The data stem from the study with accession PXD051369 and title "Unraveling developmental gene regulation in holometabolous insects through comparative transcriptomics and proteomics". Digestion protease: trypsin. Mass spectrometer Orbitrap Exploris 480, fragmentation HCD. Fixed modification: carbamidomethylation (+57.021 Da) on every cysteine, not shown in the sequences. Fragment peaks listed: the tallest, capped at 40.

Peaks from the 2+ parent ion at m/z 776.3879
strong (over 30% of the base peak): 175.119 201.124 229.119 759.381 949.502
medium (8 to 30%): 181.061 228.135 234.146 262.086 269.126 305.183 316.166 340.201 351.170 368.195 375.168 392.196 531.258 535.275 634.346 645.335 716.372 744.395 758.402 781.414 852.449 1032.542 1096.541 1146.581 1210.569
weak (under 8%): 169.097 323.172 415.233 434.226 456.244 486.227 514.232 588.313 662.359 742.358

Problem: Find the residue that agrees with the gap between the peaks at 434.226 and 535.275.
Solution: Here the gap is 101.049, a match for threonine (T) with its residue mass of 101.048.

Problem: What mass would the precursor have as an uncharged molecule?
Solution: (m/z − 1.00728) × 2 = 1550.761 Da.

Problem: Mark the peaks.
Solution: 169.097 -> internal PA | 201.124 -> a2 | 228.135 -> internal IN | 229.119 -> b2 | 234.146 -> y2 | 262.086 -> internal NM(+15.99) | 305.183 -> y3 | 316.166 -> internal PAF | 375.168 -> internal INM(+15.99) | 415.233 -> internal PAFV | 434.226 -> y4 | 456.244 -> b4 | 535.275 -> y5 | 634.346 -> y6 | 744.395 -> parent-CH4SO++ | 781.414 -> y7 | 852.449 -> y8 | 949.502 -> y9 | 1032.542 -> y10-CH4SO | 1096.541 -> y10 | 1146.581 -> y11-CH4SO | 1210.569 -> y11

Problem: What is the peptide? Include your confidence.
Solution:
- VEINM(+15.99)PAFVTEASK, 99%

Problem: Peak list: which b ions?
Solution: b2 and b4.